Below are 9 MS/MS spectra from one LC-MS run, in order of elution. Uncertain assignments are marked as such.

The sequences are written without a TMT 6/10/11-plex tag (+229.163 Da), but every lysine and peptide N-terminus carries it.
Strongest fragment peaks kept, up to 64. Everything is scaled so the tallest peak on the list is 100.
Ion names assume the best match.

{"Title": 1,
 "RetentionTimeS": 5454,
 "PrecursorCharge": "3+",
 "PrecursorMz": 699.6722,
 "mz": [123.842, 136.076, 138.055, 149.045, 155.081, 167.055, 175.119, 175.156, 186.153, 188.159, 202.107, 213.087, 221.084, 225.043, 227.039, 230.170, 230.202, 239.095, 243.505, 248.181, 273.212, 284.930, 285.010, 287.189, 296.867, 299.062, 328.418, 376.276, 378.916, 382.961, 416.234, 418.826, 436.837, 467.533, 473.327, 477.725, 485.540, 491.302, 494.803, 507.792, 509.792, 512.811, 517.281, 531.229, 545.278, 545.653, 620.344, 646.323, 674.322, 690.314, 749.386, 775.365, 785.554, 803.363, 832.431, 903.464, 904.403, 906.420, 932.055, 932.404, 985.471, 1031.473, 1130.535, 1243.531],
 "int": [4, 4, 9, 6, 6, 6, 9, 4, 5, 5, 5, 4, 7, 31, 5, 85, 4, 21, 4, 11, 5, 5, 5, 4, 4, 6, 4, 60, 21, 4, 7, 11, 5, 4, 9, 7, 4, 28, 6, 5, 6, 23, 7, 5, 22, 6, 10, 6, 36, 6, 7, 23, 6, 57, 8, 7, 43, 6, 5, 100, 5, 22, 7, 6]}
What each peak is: y1 376.276; y2 491.302; y3 620.344; y4 749.386; b1 287.189; b2 416.234; b3 545.278; b4 674.322; b5 803.363; b6 932.404; b7 1031.473; b8 1130.535; y6-CH4SO 903.464; a3 517.281; a4 646.323; a5 775.365; a6 904.403; tag ion 230.170
Suggested sequence: GEEEEEVVAM(ox)EEDK
Certainty: secure, 99%
Mods: oxidation on M10; Precursor error: +3.6 ppm; Explained intensity: 61%; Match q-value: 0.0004; Species: Arabidopsis thaliana

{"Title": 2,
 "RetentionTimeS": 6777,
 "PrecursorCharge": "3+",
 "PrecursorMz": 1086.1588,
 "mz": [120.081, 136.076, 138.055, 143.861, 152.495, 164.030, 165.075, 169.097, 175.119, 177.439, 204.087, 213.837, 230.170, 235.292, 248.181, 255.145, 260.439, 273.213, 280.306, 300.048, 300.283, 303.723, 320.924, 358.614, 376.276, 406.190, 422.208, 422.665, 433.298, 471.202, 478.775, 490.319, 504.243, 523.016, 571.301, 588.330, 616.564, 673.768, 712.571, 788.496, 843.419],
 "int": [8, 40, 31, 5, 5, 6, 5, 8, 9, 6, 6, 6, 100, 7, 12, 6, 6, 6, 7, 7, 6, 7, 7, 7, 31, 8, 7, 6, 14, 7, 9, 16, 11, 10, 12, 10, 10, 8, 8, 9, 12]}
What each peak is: y1 376.276; y2 433.298; y3 490.319; b3 588.330; b6++ 471.202; b3-NH3 571.301; b6-H3PO4 843.419; b6-H3PO4++ 422.208; F immonium 120.081; Y immonium 136.076; tag ion 230.170
Suggested sequence: RSDS(ph)GEYPAFEDSYGDGVYAYQGGK
Certainty: uncertain, 40%
Competing matches: none of these (uncertain, 60%)

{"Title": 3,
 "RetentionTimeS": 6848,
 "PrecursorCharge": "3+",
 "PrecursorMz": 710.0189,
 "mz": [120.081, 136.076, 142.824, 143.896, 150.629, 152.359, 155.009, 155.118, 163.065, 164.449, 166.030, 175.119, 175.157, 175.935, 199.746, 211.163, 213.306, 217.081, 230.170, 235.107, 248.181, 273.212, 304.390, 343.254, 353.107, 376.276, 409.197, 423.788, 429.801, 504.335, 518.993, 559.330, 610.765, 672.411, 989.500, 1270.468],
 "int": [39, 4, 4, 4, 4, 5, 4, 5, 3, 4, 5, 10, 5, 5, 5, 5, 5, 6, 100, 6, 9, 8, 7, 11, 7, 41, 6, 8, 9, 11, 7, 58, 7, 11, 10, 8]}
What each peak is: y1 376.276; y2 504.335; b1 343.254; b3 559.330; b4 672.411; b7 989.500; internal SE 217.081; F immonium 120.081; tag ion 230.170
Suggested sequence: LSELSDDEDFDEQK
Certainty: probable, 90%
Mods: only the fixed ones; Precursor error: +4.1 ppm; Explained intensity: 65%; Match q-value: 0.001

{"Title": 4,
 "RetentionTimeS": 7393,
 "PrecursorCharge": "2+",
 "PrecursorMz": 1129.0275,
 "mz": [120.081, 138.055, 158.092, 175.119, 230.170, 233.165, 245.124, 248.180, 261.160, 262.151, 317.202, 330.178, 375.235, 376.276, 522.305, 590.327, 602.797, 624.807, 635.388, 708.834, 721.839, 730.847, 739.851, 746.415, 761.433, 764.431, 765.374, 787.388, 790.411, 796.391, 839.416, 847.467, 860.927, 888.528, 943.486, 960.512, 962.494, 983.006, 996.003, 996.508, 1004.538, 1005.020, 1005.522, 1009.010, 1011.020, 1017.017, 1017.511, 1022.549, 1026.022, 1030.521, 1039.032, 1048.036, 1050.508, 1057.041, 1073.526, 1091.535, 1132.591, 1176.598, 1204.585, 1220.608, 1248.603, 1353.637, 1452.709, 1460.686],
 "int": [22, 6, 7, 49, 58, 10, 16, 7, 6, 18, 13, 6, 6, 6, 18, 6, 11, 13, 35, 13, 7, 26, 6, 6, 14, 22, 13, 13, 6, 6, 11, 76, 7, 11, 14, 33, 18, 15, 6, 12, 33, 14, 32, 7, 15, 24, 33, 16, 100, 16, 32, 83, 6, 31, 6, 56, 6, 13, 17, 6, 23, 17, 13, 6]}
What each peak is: y1 175.119; y2 262.151; y3 375.235; y4 522.305; y5 635.388; y6 764.431; b1 317.202; y1-NH3 158.092; y2-NH3 245.124; y6-H2O 746.415; y7-CH4SO 847.467; y8-CH4SO 962.494; y9-CH4SO 1091.535; y11-CH4SO 1353.637; y12-CH4SO 1452.709; b7-H3PO4 1004.538; b9-H3PO4 1248.603; b9-H3PO4++ 624.807; F immonium 120.081; tag ion 230.170
Suggested sequence: STS(ph)RVFDEDM(ox)EIFISR
Certainty: uncertain, 55%
Competing matches: ST(ph)SRVFDEDM(ox)EIFISR (uncertain, 40%)

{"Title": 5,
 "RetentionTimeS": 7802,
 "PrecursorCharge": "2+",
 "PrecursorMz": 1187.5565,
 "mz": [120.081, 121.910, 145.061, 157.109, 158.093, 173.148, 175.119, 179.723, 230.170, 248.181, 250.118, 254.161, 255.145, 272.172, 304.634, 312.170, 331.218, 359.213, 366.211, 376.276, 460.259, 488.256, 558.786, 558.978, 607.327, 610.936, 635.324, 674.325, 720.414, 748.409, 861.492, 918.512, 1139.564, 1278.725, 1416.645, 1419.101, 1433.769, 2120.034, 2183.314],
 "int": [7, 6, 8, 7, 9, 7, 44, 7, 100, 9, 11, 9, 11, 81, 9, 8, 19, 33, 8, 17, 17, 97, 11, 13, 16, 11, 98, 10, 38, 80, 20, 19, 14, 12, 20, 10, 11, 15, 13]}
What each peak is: y1 175.119; y2 272.172; b1 359.213; b2 488.256; b3 635.324; b4 748.409; b5 861.492; b6 918.512; y1-H2O 157.109; y1-NH3 158.093; y2-H2O 254.161; y2-NH3 255.145; a1 331.218; a2 460.259; a3 607.327; a4 720.414; internal GS 145.061; F immonium 120.081; tag ion 230.170
Suggested sequence: EEFLIGSIEEESQSQS(ph)PR
Certainty: uncertain, 60%
Competing matches: EEFLIGSIEEESQS(ph)QSPR (outside chance, 10%); EEFLIGSIEEES(ph)QSQSPR (outside chance, 10%); EEFLIGS(ph)IEEESQSQSPR (outside chance, 5%)

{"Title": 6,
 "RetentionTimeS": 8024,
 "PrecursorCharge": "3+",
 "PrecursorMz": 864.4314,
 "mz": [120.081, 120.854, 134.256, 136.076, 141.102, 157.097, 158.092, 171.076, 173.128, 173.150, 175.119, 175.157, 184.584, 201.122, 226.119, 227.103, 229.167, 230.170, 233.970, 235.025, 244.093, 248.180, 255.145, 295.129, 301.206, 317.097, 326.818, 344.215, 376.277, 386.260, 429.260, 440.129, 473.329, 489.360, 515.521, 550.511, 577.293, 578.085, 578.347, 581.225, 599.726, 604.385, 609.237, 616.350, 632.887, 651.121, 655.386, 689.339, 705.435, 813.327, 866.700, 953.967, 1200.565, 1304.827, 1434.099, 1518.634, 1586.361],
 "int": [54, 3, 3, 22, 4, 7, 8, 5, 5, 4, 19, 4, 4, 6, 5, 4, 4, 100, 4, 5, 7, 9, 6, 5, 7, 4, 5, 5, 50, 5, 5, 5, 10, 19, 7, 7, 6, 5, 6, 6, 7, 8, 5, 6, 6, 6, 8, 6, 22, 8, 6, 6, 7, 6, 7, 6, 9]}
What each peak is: y1 376.277; y2 489.360; y3 604.385; y4 705.435; b1 301.206; b5 813.327; y4-H2O++ 344.215; tag ion 230.170
Suggested sequence: ASS(ph)EETSSIDTNELITDLK
Certainty: uncertain, 45%
Competing matches: AS(ph)SEETSSIDTNELITDLK (outside chance, 25%); ASSEET(ph)SSIDTNELITDLK (outside chance, 10%); ASSEETS(ph)SIDTNELITDLK (outside chance, 5%); none of these (outside chance, 15%)

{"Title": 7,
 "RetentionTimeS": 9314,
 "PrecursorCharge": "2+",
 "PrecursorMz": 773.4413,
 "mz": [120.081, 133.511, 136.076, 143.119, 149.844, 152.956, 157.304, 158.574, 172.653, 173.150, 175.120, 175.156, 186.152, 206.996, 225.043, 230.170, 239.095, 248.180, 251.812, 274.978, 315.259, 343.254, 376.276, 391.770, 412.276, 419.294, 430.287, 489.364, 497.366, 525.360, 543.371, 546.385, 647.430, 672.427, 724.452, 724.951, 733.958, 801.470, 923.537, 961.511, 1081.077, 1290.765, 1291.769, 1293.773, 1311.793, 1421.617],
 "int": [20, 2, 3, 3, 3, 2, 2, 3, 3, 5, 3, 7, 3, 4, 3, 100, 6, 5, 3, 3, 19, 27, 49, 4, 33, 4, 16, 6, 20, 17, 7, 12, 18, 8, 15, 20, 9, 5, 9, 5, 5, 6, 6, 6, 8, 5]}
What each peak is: y1 376.276; y2 489.364; y3 546.385; y4 647.430; y6 923.537; b1 343.254; b2-H3PO4 412.276; b3-H3PO4 525.360; b4-H3PO4 672.427; b5-H3PO4 801.470; a1 315.259; p-H3PO4++ 724.452; F immonium 120.081; tag ion 230.170; p-H3PO4++ iso1 724.951
Suggested sequence: LS(ph)IFETGIK
Certainty: secure, 99%
Mods: phosphorylation on S2; Precursor error: +3.8 ppm; Explained intensity: 69%; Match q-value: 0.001; Species: Arabidopsis thaliana

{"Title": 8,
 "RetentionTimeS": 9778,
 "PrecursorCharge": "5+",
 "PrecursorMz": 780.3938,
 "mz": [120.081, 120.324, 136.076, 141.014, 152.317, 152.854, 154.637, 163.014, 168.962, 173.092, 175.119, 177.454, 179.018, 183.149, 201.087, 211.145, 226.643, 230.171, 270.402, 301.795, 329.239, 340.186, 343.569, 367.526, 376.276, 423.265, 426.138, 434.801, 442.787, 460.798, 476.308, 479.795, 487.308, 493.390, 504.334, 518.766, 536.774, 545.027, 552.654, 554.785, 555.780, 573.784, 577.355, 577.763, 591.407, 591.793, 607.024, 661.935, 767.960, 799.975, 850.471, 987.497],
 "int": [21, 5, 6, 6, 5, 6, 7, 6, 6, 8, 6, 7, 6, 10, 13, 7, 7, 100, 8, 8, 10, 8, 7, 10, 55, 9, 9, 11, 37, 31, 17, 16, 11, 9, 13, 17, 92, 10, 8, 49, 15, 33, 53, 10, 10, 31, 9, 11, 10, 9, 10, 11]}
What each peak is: y1 376.276; y2 504.334; y5++ 423.265; b1 329.239; b2 476.308; b3 577.355; y2-NH3 487.308; b7-H3PO4 987.497; internal PIE 340.186; F immonium 120.081; tag ion 230.171
Suggested sequence: VFTPS(ph)EDEQVSAAEEALVTETVNEAPIEVQK
Certainty: uncertain, 55%
Competing matches: none of these (uncertain, 45%)

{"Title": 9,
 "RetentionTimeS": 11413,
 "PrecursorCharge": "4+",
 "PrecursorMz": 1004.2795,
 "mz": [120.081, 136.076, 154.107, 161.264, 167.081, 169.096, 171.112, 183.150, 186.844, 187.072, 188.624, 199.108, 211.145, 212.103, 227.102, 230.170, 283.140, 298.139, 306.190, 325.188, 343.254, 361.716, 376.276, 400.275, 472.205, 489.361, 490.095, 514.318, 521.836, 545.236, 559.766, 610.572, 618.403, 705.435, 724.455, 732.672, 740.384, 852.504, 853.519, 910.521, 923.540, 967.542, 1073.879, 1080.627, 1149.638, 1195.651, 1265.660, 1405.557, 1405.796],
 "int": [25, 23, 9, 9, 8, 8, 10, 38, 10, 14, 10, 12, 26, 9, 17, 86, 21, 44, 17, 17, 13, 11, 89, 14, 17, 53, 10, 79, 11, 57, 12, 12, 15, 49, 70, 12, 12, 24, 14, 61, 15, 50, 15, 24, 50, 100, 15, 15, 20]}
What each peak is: y1 376.276; y2 489.361; y3 618.403; y4 705.435; y5 852.504; y6 923.540; y8 1149.638; b1 343.254; b2 400.275; b4 514.318; b6 724.455; b8 910.521; b9 967.542; b10 1080.627; b11 1195.651; b13 1405.796; internal LG 171.112; internal PL-CO 183.150; internal GE 187.072; internal PE-CO 199.108; internal PL 211.145; internal GGP 212.103; internal PE 227.102; internal PGGA 283.140; internal PEA 298.139; internal PLN 325.188; internal PGGAFD 545.236; F immonium 120.081; Y immonium 136.076; tag ion 230.170
Suggested sequence: IGGGPLGEGLDPLYPGGAFDPLNLAEDPEAFSELK
Certainty: probable, 90%
Mods: only the fixed ones; Precursor error: +4.3 ppm; Explained intensity: 83%; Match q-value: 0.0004

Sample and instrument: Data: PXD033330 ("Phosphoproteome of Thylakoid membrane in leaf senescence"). This sample is of Arabidopsis thaliana origin. Recorded for this sample: material: leaf thylakoid membrane; extract: phosphopeptides (Fe3+-NTA IMAC enrichment); fraction: 03. Cleavage enzyme: trypsin. Instrument = Q Exactive.